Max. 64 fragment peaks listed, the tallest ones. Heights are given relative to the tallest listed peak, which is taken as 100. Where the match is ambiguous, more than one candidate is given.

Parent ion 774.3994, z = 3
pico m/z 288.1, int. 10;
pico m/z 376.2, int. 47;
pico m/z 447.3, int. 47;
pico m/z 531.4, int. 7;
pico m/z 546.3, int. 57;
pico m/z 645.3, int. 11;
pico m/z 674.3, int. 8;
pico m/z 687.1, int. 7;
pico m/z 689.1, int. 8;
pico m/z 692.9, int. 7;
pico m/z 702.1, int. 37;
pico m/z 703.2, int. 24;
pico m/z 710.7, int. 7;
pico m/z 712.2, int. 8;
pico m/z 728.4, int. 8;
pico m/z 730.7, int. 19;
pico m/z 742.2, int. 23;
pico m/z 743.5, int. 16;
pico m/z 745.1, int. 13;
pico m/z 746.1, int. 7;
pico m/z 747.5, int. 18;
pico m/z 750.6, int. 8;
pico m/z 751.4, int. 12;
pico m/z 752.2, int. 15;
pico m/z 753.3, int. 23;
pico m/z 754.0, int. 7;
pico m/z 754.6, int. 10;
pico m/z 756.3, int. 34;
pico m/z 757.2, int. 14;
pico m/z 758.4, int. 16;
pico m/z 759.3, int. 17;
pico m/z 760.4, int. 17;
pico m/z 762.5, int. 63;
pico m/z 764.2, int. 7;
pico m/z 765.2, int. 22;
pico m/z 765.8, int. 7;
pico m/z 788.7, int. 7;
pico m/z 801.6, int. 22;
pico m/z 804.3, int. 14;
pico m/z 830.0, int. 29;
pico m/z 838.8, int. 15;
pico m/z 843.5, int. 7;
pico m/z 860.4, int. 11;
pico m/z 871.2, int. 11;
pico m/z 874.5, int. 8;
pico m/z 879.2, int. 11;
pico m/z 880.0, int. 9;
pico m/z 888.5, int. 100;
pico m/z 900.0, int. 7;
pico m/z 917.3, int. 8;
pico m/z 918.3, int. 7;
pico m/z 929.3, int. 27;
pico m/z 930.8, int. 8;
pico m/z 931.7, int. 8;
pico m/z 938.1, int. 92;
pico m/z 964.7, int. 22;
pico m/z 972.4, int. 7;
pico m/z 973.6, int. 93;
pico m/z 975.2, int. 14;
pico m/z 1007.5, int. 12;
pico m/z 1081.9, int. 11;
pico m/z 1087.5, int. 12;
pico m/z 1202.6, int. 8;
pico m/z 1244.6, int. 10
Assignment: (+229.16)-EEDGSLNLDGGDSTGVVAK(+229.16) - confident, 99%
Mods: a TMT 6/10/11-plex tag on the N-terminus and a TMT 6/10/11-plex tag on K19; Molecular formula: C91[13C]8H163N23[15N]2O38; Calculated monoisotopic mass: 2320.1800 Da; Matched intensity: 42%; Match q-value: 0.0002; Residues the ladder does not order: E1-L6, G10-G15
Fragment annotation:
pico m/z 288.1, int. 10 [unassigned];
pico m/z 376.2, int. 47 [y1];
pico m/z 447.3, int. 47 [y2];
pico m/z 531.4, int. 7 [unassigned];
pico m/z 546.3, int. 57 [y3];
pico m/z 645.3, int. 11 [y4];
pico m/z 674.3, int. 8 [y12++];
pico m/z 687.1, int. 7 [unassigned];
pico m/z 689.1, int. 8 [unassigned];
pico m/z 692.9, int. 7 [unassigned];
pico m/z 702.1, int. 37 [unassigned];
pico m/z 703.2, int. 24 [unassigned];
pico m/z 710.7, int. 7 [unassigned];
pico m/z 712.2, int. 8 [unassigned];
pico m/z 728.4, int. 8 [unassigned];
pico m/z 730.7, int. 19 [unassigned];
pico m/z 742.2, int. 23 [unassigned];
pico m/z 743.5, int. 16 [unassigned];
pico m/z 745.1, int. 13 [unassigned];
pico m/z 746.1, int. 7 [unassigned];
pico m/z 747.5, int. 18 [unassigned];
pico m/z 750.6, int. 8 [unassigned];
pico m/z 751.4, int. 12 [unassigned];
pico m/z 752.2, int. 15 [unassigned];
pico m/z 753.3, int. 23 [unassigned];
pico m/z 754.0, int. 7 [unassigned];
pico m/z 754.6, int. 10 [unassigned];
pico m/z 756.3, int. 34 [unassigned];
pico m/z 757.2, int. 14 [unassigned];
pico m/z 758.4, int. 16 [unassigned];
pico m/z 759.3, int. 17 [unassigned];
pico m/z 760.4, int. 17 [unassigned];
pico m/z 762.5, int. 63 [unassigned];
pico m/z 764.2, int. 7 [unassigned];
pico m/z 765.2, int. 22 [unassigned];
pico m/z 765.8, int. 7 [unassigned];
pico m/z 788.7, int. 7 [unassigned];
pico m/z 801.6, int. 22 [unassigned];
pico m/z 804.3, int. 14 [unassigned];
pico m/z 830.0, int. 29 [b15-H2O++];
pico m/z 838.8, int. 15 [b15++];
pico m/z 843.5, int. 7 [unassigned];
pico m/z 860.4, int. 11 [b6];
pico m/z 871.2, int. 11 [unassigned];
pico m/z 874.5, int. 8 [unassigned];
pico m/z 879.2, int. 11 [unassigned];
pico m/z 880.0, int. 9 [unassigned];
pico m/z 888.5, int. 100 [b16++];
pico m/z 900.0, int. 7 [unassigned];
pico m/z 917.3, int. 8 [unassigned];
pico m/z 918.3, int. 7 [unassigned];
pico m/z 929.3, int. 27 [unassigned];
pico m/z 930.8, int. 8 [unassigned];
pico m/z 931.7, int. 8 [unassigned];
pico m/z 938.1, int. 92 [b17++];
pico m/z 964.7, int. 22 [unassigned];
pico m/z 972.4, int. 7 [unassigned];
pico m/z 973.6, int. 93 [b18++];
pico m/z 975.2, int. 14 [unassigned];
pico m/z 1007.5, int. 12 [unassigned];
pico m/z 1081.9, int. 11 [unassigned];
pico m/z 1087.5, int. 12 [b8];
pico m/z 1202.6, int. 8 [b9];
pico m/z 1244.6, int. 10 [unassigned]

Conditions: Source organism: Sus scrofa domesticus. Recorded for this sample: material: lung tissue; tmt mix: control and hydrogen sulfide inhalation lung samples; fraction: fraction 4. The protease here was trypsin. Mass spectrometer: Orbitrap Fusion Lumos. Fragmentation method: CID. The fragment scans are low resolution (about ±0.5 m/z).